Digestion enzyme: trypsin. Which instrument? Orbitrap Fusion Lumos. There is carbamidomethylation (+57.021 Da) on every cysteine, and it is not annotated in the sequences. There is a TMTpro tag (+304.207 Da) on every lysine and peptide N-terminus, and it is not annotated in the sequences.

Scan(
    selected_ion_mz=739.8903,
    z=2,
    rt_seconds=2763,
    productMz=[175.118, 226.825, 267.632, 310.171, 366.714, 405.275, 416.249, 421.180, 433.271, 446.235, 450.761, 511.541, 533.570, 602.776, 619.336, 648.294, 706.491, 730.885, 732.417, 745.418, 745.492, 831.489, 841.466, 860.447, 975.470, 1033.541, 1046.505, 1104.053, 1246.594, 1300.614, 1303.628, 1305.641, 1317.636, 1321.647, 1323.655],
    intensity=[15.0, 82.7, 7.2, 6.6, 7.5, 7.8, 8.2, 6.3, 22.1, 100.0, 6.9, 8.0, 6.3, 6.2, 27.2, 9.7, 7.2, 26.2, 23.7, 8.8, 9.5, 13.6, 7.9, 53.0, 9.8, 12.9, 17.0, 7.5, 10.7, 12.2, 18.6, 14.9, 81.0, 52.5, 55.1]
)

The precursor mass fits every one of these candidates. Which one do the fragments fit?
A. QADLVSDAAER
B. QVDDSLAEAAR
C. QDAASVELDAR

QADLVSDAAER, option A.

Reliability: 0.99
Fragment ions: 175.118 is y1; 405.275 is a1; 433.271 is b1; 446.235 is y4; 619.336 is b3; 648.294 is y6; 730.885 is prec-H2O^2+; 732.417 is b4; 831.489 is b5; 860.447 is y8; 975.470 is y9; 1033.541 is b7; 1046.505 is y10